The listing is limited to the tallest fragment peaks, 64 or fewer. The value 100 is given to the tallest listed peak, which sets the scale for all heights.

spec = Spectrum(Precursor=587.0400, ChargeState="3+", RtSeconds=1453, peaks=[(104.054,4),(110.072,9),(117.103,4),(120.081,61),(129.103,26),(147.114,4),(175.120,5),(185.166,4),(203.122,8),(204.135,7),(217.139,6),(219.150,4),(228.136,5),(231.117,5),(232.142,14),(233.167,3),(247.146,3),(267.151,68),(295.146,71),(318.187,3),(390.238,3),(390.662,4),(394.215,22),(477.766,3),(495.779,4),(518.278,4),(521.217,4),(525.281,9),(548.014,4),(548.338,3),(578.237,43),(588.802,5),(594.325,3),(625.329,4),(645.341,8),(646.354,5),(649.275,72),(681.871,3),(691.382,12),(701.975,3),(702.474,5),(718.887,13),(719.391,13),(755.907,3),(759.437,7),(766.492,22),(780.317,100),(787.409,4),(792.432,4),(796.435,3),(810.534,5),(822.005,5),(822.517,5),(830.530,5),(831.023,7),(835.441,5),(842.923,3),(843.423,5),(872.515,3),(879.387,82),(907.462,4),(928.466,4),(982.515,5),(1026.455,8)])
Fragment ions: 129.10 y1-H2O, 147.11 y1, 228.14 b2, 701.98 y12 2+, 702.47 y12 2+ isotope, 766.49 y13 2+, 810.53 y7, 822.01 y14-NH3 2+, 830.53 y14 2+
Putative peptide: VQEIIRIPPITRVPK
Conf.: probable
Mods: none
Formula: C81H143N23O20
Monoisotopic mass: 1758.0880 Da
Mass error: +5.8 ppm
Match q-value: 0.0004
Source protein: CheW-like domain protein (DEACI_0274, A0A8S0WHX1)
Residues: 23-37
Taxon: Acididesulfobacillus acetoxydans
Probably co-isolated: SKGPHGVTAFLVDKDTPGFSVGK, 4+, precursor 586.82. Ions: 204.14 y2, 390.24 y4, 691.38 y7, 792.43 y8, 907.46 y9, 982.52 b10

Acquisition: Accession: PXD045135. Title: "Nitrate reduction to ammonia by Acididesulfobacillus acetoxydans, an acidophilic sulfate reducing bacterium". Sample source (organism): Acididesulfobacillus acetoxydans. Conditions of this sample: strain: DSM 29876; material: cells; medium: anoxic basal medium with glycerol and yeast extract; time: mid-exponential phase; treatment: nitrate as electron acceptor (20 mM nitrate). Digestion of the proteins employed trypsin. For these measurements the instrument was Orbitrap Exploris 480 and fragmentation was done by HCD.